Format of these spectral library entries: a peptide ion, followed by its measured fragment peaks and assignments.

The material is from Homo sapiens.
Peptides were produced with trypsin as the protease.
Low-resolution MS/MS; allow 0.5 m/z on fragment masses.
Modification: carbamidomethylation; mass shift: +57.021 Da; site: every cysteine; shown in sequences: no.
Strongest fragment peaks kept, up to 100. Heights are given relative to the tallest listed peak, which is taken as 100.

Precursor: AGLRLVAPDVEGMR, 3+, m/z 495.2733
129.10  65 b2
130.06  13
136.08  28
141.04  11
145.14  12
147.02  10
154.99  9
157.08  9 y1-H2O
159.05  12
161.03  18
173.05  100
174.09  14
175.12  45 y1
185.11  18
187.04  15
189.04  9
199.21  15
201.10  60
213.03  21
215.10  14
217.13  10
226.05  15
227.07  13
229.14  15
235.07  11
242.12  11 b3
244.14  14
245.06  10
253.11  12
272.21  28
291.70  21
292.25  11
340.15  9
345.16  29 y3-H2O
355.20  10
363.19  24 y3
396.82  10
401.03  17
402.21  26 y7^2+
417.21  19
435.07  11
441.16  9
458.21  21
459.17  10
477.26  13
487.30  22 y9^2+
492.17  36 y4
511.30  9 b5
512.27  9
523.83  12
524.35  9
528.31  13
528.96  29
530.26  10
548.58  9
550.27  11
555.82  17
556.39  11
557.26  11
559.35  11
567.39  28
569.25  10
571.19  14
572.26  9
582.31  11
591.25  45 y5
591.81  9
592.37  11
598.27  10
603.83  9
604.20  22
609.83  20
610.41  50 b6
635.25  9
641.72  16
642.23  22
642.85  12
643.39  9
645.32  21
646.25  13
650.37  38
651.34  17
653.42  16
654.71  14
655.26  11
659.39  10
681.42  45 b7
682.41  25 b7 isotope
686.46  15
706.27  39 y6
749.43  33
750.39  14
758.34  10
764.31  14
803.32  18 y7
804.34  9 y7 isotope
848.62  11
893.54  19 b9
894.44  10 b9 isotope
963.57  19
ID confidence: 99%

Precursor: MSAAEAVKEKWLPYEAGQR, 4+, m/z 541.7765
146.07  14
159.11  27 Imm-W
169.15  6
173.13  6
175.19  10 y1
183.12  6
185.18  9
187.18  7
191.13  17 a2
201.15  19 b2-H2O
203.16  14
219.11  16 b2
229.18  7
230.21  14
231.14  17
232.12  6
233.14  15
261.19  8
272.18  21 b3-H2O
300.15  6
343.14  9 b4-H2O or y3-NH3
359.12  13
360.26  19 y3
369.21  14
369.72  24
370.26  9
410.72  57 y7^2+
411.23  26
412.22  8
414.27  8 y4-NH3
426.28  8
428.32  8
430.10  9
431.31  39 y4
432.34  8 y4 isotope
442.24  6
443.37  7
460.22  7
467.26  9 y8^2+
468.23  6
492.98  7
513.25  8
514.32  10 b10-H2O^2+
523.28  6 b10^2+
524.29  11
524.85  6
528.25  8
528.77  7
529.34  9
533.09  14
537.01  8
549.88  7
560.32  42 y5
561.33  15
563.79  7
580.32  7
581.29  6
588.26  7
593.29  9
593.85  6
598.41  10
602.28  8
603.25  9
607.31  10 b11-H2O^2+
607.85  7
625.99  20
640.22  8
641.38  12
642.37  7
649.36  13
678.31  20
678.92  38
680.44  7
685.37  17
686.38  6
688.57  7
723.35  33 y6
724.35  13 y6 isotope
737.42  16
738.44  27
739.35  9
752.90  8 y12^2+
753.52  9
784.49  12
786.47  8
802.29  8
803.42  6
820.39  100 y7
821.35  44 y7 isotope
822.40  11
837.88  6
851.54  10
855.44  12
856.49  7
902.78  13
914.46  6
933.44  9 y8
938.17  6 y16^2+
938.73  6
984.60  7
ID confidence: 99%

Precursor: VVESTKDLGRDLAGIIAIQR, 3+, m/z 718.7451
159.05  17
171.09  59 a2
173.02  23
175.05  18 y1
183.06  10
185.08  12
186.05  10
187.08  11
195.16  10
199.13  46 b2
201.12  17
210.05  22
211.09  20
212.04  14
213.11  16
217.06  10
227.05  15
229.09  11
232.12  19
240.05  13
242.05  12
244.08  16
245.04  11
276.16  10
328.17  15 b3
344.09  10
355.18  11
357.18  10
399.07  11
416.14  11 y3
470.27  10
503.26  10
530.17  10
545.27  11
581.23  13
600.18  20 y5
601.26  18
605.26  12
610.09  10
636.45  10
646.94  26
652.91  31 y18^3+
653.30  27
657.28  14 b12^2+
680.27  15
685.93  52 y19^3+
687.22  10
690.41  13
698.35  29 y13^2+
698.86  25
701.19  11
709.88  16
712.99  29
713.49  15 y6
715.08  32
730.42  10
740.94  14
745.36  10
748.33  12
755.96  27 y14^2+
756.43  19
756.93  11
762.37  13
770.58  21 y7
771.25  16
777.23  13
779.21  10
787.37  10
798.46  10
807.41  10
810.41  10
813.28  10
820.23  46 y15^2+
841.46  13 y8
842.45  10
863.41  17
869.31  12
870.15  15
870.62  22 y16^2+
871.10  14
871.53  21
884.78  10
887.44  10
897.40  21
899.05  11
899.63  10
905.92  15
912.41  13
913.92  30
914.40  41 y17^2+
914.90  17
915.34  10
941.54  17
952.41  11
969.94  11
970.39  11
978.54  61 y18^2+
979.14  100
979.92  24
1029.49  15
ID confidence: 99%

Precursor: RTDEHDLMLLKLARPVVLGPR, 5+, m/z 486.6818
147.23  23
157.24  22
159.22  53
173.23  18
175.24  28 y1
183.25  23
185.29  35
187.22  45 b3^2+
199.27  39
200.23  30
201.20  34
213.24  24
215.19  32
225.25  18
226.20  26
227.26  38
228.24  24
229.18  28
242.29  47
243.26  48
244.24  25
245.27  23
257.29  21
258.25  24 b2
260.23  25
272.19  19 y2
275.32  44
276.26  19
312.26  18
328.29  28
329.31  27
330.26  19
340.22  24
341.38  31
355.37  40
356.32  35
357.30  24
358.28  25
359.30  27
369.28  23
371.26  19
373.28  65 b3
374.29  27
377.71  50 b6^2+
387.35  31
399.19  18
401.34  19
402.33  19
429.79  19
434.21  65 b7^2+
434.84  24
440.47  25
441.33  24
442.41  44 y4
443.38  19
451.22  24
452.28  19
458.29  36
459.27  33
468.33  49
469.32  100
470.29  32
471.28  22
477.73  21
478.26  34 y13^3+
478.84  18
482.86  46
483.36  28
483.78  24
484.41  24
499.64  53
500.27  28
502.28  21 b4
510.60  19
515.08  21
518.20  20
531.42  21
539.39  80 y10^2+
539.91  47
540.46  20
556.36  34 b9^2+
571.41  22
580.80  25
581.33  26
586.94  21
587.48  47
598.17  28
600.74  24
603.42  58 y11^2+
603.92  20
630.43  23
632.44  18
640.37  27 y6
727.40  18
744.34  19
745.43  35
746.39  30
858.43  19
874.47  20
883.44  26
ID confidence: 99%

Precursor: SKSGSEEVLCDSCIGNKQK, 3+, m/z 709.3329
147.08  7 y1
168.02  6
171.06  5
175.09  11
186.07  8
195.12  7
198.09  7
199.10  8 b2-NH3
204.14  13
216.15  25 b2
240.03  6
252.03  5
253.21  5
257.09  5
258.18  8 y2-NH3
270.12  6
275.09  6
276.06  5
282.19  5
283.20  7
285.15  5 b3-H2O
303.16  5 b3
385.22  9 y3-H2O
386.24  8
403.22  9 y3
467.56  8
472.17  5
481.20  7
484.32  8
544.31  5
553.19  5
554.25  5
555.21  5
557.27  6
571.19  8
572.21  10
574.35  21 y5
575.31  6 y5 isotope
579.43  5
580.26  6
589.20  7
605.27  6 y10^2+
623.85  14
624.48  7
645.43  6
646.28  5
647.39  5
651.02  5
653.26  5
664.33  12
665.42  26
666.31  6
670.48  5
673.17  5
674.35  6
678.27  6
680.36  21 y18^3+
681.33  100
682.16  6
684.30  6
687.35  12 y6 or b7-H2O
691.36  17
692.30  17
699.89  5
700.37  13
700.91  11
701.60  6
702.24  6
703.11  7
703.47  8
703.87  11
704.39  7
704.90  6
705.35  10 b7
712.26  6
718.11  7
786.33  7
804.38  10 b8
841.19  6
847.25  8
876.44  5
887.57  7
912.49  8 y16^2+
912.98  6
917.39  9 b9 or b17-H2O^2+
934.51  10 y8
935.54  5 y8 isotope
947.03  7
955.91  30 y17^2+
956.38  24
956.89  21
977.46  7
1017.47  5
1049.54  8 y9
1050.48  5 y9 isotope
1192.62  5 b11
1209.55  10 y10
1210.62  10
1322.66  10 y11
1323.70  5 y11 isotope
ID confidence: 99%